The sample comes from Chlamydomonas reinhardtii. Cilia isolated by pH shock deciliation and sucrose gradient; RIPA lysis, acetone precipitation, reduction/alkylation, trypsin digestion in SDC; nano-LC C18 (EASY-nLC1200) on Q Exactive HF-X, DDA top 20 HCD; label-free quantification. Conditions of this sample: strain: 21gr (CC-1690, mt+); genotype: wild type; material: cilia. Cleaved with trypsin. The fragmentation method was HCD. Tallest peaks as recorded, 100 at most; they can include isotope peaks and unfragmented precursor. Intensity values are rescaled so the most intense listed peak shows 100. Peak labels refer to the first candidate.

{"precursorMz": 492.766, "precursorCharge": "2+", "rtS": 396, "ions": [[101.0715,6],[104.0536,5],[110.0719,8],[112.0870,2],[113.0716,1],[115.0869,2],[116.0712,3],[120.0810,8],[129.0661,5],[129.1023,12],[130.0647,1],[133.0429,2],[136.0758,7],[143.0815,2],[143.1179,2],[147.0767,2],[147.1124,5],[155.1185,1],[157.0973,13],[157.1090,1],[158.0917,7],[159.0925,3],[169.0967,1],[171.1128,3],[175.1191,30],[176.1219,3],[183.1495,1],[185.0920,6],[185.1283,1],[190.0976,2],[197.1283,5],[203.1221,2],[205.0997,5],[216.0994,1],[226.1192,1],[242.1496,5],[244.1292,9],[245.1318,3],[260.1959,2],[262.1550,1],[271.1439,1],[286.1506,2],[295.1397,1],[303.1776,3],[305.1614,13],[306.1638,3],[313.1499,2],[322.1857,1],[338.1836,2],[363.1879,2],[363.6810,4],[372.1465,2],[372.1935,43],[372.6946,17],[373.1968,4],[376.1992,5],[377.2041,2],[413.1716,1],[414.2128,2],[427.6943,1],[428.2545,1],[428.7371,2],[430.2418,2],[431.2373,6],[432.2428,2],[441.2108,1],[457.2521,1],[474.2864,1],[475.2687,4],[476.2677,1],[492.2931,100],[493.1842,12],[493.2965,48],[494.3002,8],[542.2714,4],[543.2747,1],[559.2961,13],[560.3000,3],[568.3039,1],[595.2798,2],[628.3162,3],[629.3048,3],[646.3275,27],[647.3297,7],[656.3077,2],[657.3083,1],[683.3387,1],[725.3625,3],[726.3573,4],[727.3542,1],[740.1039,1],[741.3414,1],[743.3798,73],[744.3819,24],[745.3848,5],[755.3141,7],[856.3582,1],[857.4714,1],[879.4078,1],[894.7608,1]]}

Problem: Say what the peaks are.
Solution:
ion	m/z
y1 +R	175.1191
y2 +Q	303.1776
y3 +Q	431.2373
y4 +Q	559.2961
y5 +S	646.3275
y6 +P	743.3798
y6²⁺	372.1935
y7²⁺ +L	428.7371
b2 +GA	129.0661
b3 +L	242.1496
y1-H2O	157.1090
y1-NH3	158.0917
y2-NH3	286.1506
y3-NH3	414.2128
y4-NH3	542.2714
y5-H2O	628.3162
y5-NH3	629.3048
y6-H2O	725.3625
y6-NH3	726.3573
y6-H2O²⁺	363.1879
y6-NH3²⁺	363.6810
a2	101.0715
internal PS-CO	157.0973
internal PS	185.0920
internal AL	185.1283
internal SQ	216.0994
internal PSQ-H2O	295.1397
internal PSQ	313.1499
internal PSQQ	441.2108
immonium R-NH3	112.0870
y1 iso1	176.1219
y6²⁺ iso1	372.6946
y6²⁺ iso2	373.1968
y3 iso1	432.2428
y4-NH3 iso1	543.2747
y4 iso1	560.3000
y5 iso1	647.3297
y6-NH3 iso1	727.3542
y6 iso1	744.3819
y6 iso2	745.3848

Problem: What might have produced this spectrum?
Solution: GALPSQQQR
ID confidence: almost certain

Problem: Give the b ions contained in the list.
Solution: b2 and b3.

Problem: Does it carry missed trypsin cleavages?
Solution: No.